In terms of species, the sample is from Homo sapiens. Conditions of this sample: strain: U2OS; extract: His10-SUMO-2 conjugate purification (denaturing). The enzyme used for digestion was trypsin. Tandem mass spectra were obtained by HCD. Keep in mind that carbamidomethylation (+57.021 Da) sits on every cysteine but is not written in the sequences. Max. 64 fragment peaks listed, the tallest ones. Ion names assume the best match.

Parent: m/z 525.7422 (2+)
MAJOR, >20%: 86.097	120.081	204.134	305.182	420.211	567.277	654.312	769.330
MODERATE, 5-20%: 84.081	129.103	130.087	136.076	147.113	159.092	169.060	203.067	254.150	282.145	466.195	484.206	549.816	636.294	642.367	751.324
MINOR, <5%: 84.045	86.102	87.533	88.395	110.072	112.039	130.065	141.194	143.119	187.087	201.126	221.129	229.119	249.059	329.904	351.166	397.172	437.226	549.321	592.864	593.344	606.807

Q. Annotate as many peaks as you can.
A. 147.113 y1 +K | 204.134 y2 +G | 305.182 y3 +T | 420.211 y4 +D | 567.277 y5 +F | 654.312 y6 +S | 769.330 y7 +D | 112.039 b1 +(-17.03)-Q | 169.060 b2 +G | 282.145 b3 +L | 397.172 b4 +D | 484.206 b5 +S | 129.103 y1-H2O | 130.087 y1-NH3 | 636.294 y6-H2O | 751.324 y7-H2O | 466.195 b5-H2O | 84.045 a1 | 254.150 a3 | 203.067 int. DS | 229.119 int. LD | 84.081 immonium K-NH3 | 86.097 immonium L/I | 120.081 immonium F

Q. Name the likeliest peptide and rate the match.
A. (-17.03)-QGLDSFDTGK
How sure: 0.99

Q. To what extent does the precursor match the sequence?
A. The calculated m/z is 525.7406, so the error is +3.1 ppm.